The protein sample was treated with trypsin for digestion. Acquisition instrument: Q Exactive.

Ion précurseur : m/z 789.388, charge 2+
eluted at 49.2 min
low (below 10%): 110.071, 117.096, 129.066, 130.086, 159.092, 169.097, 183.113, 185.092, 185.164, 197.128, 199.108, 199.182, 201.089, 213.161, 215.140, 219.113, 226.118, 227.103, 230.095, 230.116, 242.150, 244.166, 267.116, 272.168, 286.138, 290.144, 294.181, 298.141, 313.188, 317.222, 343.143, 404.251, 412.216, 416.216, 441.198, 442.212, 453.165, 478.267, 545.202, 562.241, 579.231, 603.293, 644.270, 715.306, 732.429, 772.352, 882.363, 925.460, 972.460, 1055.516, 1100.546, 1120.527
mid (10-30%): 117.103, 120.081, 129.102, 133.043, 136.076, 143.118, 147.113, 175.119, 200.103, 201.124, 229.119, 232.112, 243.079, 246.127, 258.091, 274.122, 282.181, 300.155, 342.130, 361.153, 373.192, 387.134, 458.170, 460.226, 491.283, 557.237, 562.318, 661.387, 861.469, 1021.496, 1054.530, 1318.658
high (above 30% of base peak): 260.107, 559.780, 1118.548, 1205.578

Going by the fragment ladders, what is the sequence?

The neutral mass is 1576.761 Da for the 2+ precursor at m/z 789.388.

y series, read from the C-terminus, beginning at water plus a proton (19.018):
y1 147.113: +128.095 = K
y3 317.222: +170.109 = a gap that may be A + V, or G + L/I (this step gives no order)
y4 404.251: +87.029 = S
y5 491.283: +87.032 = S
y6 562.318: +71.035 = A
y7 661.387: +99.069 = V
y8 732.429: +71.042 = A
y9 861.469: +129.040 = E
y10 1021.496: +160.027 = C(+57.02)
y11 1118.548: +97.052 = P
y12 1205.578: +87.030 = S
y13 1318.658: +113.080 = L/I
Difference between MH+ and the last y ion: 259.11 = a gap that may be C(+57.02) + V, or M + Q (this step gives no order)

b series, read from the N-terminus, starting from a proton (1.007):
b2 260.107: +259.100 = a gap that may be C(+57.02) + V, or M + Q (this step gives no order)
b3 373.192: +113.085 = L/I
b4 460.226: +87.034 = S

Putting the steps together: [259.100 Da]LSPC[+57.0215]EAVASS[170.109 Da]K. This is not a full sequence. I and L are not distinguished.

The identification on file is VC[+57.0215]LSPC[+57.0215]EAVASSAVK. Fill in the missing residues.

- VC[+57.0215]: calculated 259.099, observed 259.100
- AV: calculated 170.106, observed 170.109
The whole peptide comes to 1576.759 Da, against 1576.761 measured.

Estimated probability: 99%
Fragment annotation:
y1-18: 129.10
y1-17: 130.09
C(cam) immonium: 133.04
y1: 147.11
internal LS-18: 183.11
internal SP: 185.09
internal EA: 201.09
internal LS: 201.12
internal PC[+57.0215]-28: 230.10
a2: 232.11
internal AVA: 242.15
internal C[+57.0215]L-28: 246.13
internal PC[+57.0215]: 258.09
b2: 260.11
internal C[+57.0215]L: 274.12
internal EAV: 300.16
y3: 317.22
internal C[+57.0215]LS-18: 343.14
internal C[+57.0215]LS: 361.15
b3: 373.19
internal PC[+57.0215]E: 387.13
y4: 404.25
b4-18: 442.21
internal PC[+57.0215]EA: 458.17
b4: 460.23
y5: 491.28
internal PC[+57.0215]EAV: 557.24
y11^2: 559.78
y6: 562.32
y12^2: 603.29
y7: 661.39
y8: 732.43
y9: 861.47
y10: 1021.50
y11-18: 1100.55
y11: 1118.55
y12: 1205.58
y13: 1318.66